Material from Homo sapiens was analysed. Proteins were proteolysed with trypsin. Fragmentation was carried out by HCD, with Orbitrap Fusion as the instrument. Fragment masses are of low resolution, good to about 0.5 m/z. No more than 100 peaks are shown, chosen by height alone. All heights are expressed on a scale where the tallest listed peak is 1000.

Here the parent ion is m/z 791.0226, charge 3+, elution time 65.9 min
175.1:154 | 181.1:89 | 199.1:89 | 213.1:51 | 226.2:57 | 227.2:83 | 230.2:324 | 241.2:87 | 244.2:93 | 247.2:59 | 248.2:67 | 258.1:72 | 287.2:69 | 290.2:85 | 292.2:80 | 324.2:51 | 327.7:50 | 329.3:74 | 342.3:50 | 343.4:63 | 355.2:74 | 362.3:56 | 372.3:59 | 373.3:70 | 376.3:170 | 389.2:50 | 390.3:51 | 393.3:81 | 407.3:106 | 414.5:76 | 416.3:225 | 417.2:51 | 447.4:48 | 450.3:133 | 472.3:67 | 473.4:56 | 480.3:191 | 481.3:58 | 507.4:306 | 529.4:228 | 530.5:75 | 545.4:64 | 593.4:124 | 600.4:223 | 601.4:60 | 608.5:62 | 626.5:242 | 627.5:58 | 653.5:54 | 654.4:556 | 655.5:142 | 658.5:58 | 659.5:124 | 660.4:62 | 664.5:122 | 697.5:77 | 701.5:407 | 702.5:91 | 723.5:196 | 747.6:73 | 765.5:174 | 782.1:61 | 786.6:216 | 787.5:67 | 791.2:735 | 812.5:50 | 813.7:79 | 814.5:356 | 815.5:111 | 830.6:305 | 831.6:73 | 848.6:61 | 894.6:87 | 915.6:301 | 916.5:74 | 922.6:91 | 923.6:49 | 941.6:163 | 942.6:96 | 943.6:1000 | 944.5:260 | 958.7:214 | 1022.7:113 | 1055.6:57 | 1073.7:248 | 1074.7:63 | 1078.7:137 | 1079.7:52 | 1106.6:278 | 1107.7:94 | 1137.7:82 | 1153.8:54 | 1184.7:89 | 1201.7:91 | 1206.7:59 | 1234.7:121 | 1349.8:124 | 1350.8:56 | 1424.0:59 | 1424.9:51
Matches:
1. (+229.16)-GYGFC(+57.02)EYQDQETALSAM(+15.99)R - secure, 99%
Mods: a TMT 6/10/11-plex tag on the N-terminus, carbamidomethylation on C5 and oxidation on M17
Formula: C98[13C]4H152N25[15N]O35S2
Calculated monoisotopic mass: 2370.0459 Da
Matched intensity: 44%
Bonds covered: 16 of 17
Observed mass: 2370.046 Da
What each peak is: 175.1 (y1), 287.2 (b1), 376.3 (y3-NH3), 393.3 (y3), 450.3 (b2), 480.3 (y4), 481.3 (y4 isotope), 507.4 (b3), 593.4 (y5), 626.5 (a4), 654.4 (b4), 655.5 (b4 isotope), 664.5 (y6), 765.5 (y7), 786.6 (a5), 814.5 (b5), 815.5 (b5 isotope), 894.6 (y8), 915.6 (a6), 943.6 (b6), 944.5 (b6 isotope), 1022.7 (y9), 1078.7 (a7), 1106.6 (b7), 1107.7 (b7 isotope), 1137.7 (y10), 1234.7 (b8), 1349.8 (b9), 1350.8 (b9 isotope)